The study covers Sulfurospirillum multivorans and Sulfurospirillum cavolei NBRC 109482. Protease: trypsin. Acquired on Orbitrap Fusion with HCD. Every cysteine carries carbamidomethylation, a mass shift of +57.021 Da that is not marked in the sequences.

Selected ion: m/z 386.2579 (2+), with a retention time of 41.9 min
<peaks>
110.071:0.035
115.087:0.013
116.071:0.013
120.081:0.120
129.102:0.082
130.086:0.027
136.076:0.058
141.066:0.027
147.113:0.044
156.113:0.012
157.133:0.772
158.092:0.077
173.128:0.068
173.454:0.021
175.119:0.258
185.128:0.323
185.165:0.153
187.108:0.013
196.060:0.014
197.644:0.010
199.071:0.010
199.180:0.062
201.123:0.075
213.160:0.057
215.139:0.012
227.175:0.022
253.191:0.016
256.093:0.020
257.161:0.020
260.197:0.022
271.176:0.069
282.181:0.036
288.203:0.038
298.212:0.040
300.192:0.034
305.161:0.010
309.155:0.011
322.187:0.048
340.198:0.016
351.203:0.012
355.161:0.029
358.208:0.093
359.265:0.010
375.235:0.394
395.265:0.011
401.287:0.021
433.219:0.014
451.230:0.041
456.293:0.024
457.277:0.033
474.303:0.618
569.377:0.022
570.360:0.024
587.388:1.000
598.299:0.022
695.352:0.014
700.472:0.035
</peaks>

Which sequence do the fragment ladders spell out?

The precursor's neutral mass is 770.501 Da, given m/z 386.2579 and charge 2+.

y series, read from the C-terminus, starting from water plus a proton (19.018):
y1 175.119: +156.101 = R
y2 288.203: +113.084 = L/I
y3 375.235: +87.032 = S
y4 474.303: +99.068 = V
y5 587.388: +113.085 = L/I
y6 700.472: +113.084 = L/I
Final y -> MH+: 71.04 = A

b fragments, read from the N-terminus, starting with one proton (1.007):
b2 185.128: +184.121 = a gap consistent with A + L/I
b3 298.212: +113.084 = L/I

The match is ALLVSIR (calculated mass 770.501 Da). The steps do not tell L from I, so the letters chosen there are not shown by the ladders.

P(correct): 0.99
Assignments:
175.119  y1 +R
288.203  y2 +I
375.235  y3 +S
474.303  y4 +V
587.388  y5 +L
700.472  y6 +L
185.128  b2 +AL
298.212  b3 +L
158.092  y1-NH3
271.176  y2-NH3
358.208  y3-NH3
456.293  y4-H2O
457.277  y4-NH3
569.377  y5-H2O
570.360  y5-NH3
157.133  a2
173.128  internal SI-CO
185.165  internal LV-CO
187.108  internal VS
199.180  internal LL-CO
201.123  internal SI
213.160  internal LV
227.175  internal LL
282.181  internal LVS-H2O
300.192  internal LVS